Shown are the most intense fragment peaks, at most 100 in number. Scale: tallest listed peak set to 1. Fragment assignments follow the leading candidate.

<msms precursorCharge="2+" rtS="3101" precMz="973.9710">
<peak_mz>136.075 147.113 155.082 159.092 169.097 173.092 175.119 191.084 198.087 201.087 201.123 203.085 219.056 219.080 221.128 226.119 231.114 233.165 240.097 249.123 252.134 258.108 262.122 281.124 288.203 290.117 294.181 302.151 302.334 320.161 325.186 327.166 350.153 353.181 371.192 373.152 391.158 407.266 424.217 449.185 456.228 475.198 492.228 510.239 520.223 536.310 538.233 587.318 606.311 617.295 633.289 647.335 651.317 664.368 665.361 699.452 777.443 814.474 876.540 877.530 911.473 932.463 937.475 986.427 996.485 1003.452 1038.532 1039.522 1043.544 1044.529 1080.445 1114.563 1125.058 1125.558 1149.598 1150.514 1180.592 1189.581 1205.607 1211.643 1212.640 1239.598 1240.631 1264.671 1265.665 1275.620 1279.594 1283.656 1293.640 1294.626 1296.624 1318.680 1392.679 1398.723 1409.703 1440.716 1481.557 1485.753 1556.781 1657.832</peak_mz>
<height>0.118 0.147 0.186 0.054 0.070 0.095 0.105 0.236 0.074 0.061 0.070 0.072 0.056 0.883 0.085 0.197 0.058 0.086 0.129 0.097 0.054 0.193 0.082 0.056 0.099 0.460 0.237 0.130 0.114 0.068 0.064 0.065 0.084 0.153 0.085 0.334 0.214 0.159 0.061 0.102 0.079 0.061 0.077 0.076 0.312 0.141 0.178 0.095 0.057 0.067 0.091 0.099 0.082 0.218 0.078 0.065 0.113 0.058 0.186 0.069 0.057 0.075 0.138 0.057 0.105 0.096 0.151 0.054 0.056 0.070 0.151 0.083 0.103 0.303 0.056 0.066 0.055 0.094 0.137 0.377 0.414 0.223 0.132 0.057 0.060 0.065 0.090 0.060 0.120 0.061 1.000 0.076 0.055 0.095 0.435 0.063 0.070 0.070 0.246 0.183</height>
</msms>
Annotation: {"147.113": "y(1) +K", "294.181": "y(2) +F", "407.266": "y(3) +L", "536.310": "y(4) +E", "664.368": "y(5) +Q", "777.443": "y(6) +I", "937.475": "y(7) +C[Carbamidomethyl]", "1038.532": "y(8) +T", "1125.558": "y(9) +S", "1239.598": "y(10) +N", "1296.624": "y(11) +G", "1409.703": "y(12) +I", "1556.781": "y(13) +F", "1657.832": "y(14) +T", "219.080": "b(2) +M[Oxidation]A", "290.117": "b(3) +A", "391.158": "b(4) +T", "538.233": "b(5) +F", "651.317": "b(6) +I", "647.335": "y(5)-NH3", "1279.594": "y(11)-NH3", "1392.679": "y(12)-NH3", "155.082": "b(2)-CH4SO", "226.119": "b(3)-CH4SO", "327.166": "b(4)-CH4SO", "373.152": "b(4)-H2O", "520.223": "b(5)-H2O", "587.318": "b(6)-CH4SO", "191.084": "a(2)", "262.122": "a(3)", "510.239": "a(5)", "173.092": "int. AT", "221.128": "int. TF-CO", "231.114": "int. TF-H2O", "240.097": "int. QE-H2O", "249.123": "int. TF", "258.108": "int. QE", "302.151": "int. ATF-H2O", "320.161": "int. ATF", "353.181": "int. IQE-H2O", "371.192": "int. IQE"}
Proposed peptide: M[Oxidation]AATFIGNSTC[Carbamidomethyl]IQELFK [near certain, 99%]
Modifications: oxidation on M1 and carbamidomethylation on C11 | Chemical formula: C85H135N21O27S2 | Error: -0.2 ppm | Bonds covered: 15 of 16 | From protein: Tubulin beta chain (QR46_4886, A0A132NM57) | Position in protein: 363-379 | Species: Giardia duodenalis

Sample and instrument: Derived from Giardia duodenalis assemblage B. The study tests how stable transfection with a plasmid expressing a foreign gene (E. coli glucuronidase A, GusA, with a puromycin resistance marker) changes the whole proteome of Giardia lamblia WBC6 trophozoites. Untransfected and GusA-transfected trophozoites were compared by label-free shotgun proteomics with three biological replicates each and three repeat injections. The enzyme used for digestion was trypsin. Fragmentation by HCD; spectra measured on Q Exactive HF.